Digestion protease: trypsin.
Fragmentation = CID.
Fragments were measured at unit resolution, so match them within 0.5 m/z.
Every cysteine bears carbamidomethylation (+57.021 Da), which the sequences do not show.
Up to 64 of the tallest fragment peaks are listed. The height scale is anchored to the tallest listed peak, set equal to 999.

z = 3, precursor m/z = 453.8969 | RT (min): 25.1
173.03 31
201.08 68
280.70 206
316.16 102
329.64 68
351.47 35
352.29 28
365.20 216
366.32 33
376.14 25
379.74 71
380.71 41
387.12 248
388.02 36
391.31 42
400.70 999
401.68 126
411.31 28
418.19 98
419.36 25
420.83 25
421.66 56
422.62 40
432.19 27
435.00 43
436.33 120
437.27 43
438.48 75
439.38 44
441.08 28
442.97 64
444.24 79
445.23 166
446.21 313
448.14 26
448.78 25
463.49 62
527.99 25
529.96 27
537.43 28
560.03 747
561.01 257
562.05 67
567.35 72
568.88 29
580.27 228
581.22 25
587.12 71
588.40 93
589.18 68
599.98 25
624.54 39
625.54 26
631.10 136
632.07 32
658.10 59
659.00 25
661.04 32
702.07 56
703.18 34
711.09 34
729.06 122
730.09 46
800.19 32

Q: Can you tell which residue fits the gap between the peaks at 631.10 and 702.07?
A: Gap 70.97: alanine (A), residue mass 71.04.

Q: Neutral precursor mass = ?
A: The m/z less the proton mass (1.00728), all multiplied by 3, is 1358.669 Da.

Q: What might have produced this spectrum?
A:
#1 TVSEAVAAAPDNSK: 0.99

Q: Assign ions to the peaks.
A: 400.70 = b9 2+ | 560.03 = y5 | 561.01 = y5 isotope | 387.12 = y8 2+ | 580.27 = y12 2+ | 365.20 = b8 2+ | 280.70 = y5 2+ | 631.10 = y6 | 729.06 = b8 | 436.33 = y9 2+ | 316.16 = y6 2+ | 587.12 = b6 | 201.08 = b2 | 658.10 = b7 | 702.07 = y7 | 730.09 = b8 isotope | 703.18 = y7 isotope | 632.07 = y6 isotope | 800.19 = b9 | 659.00 = b7 isotope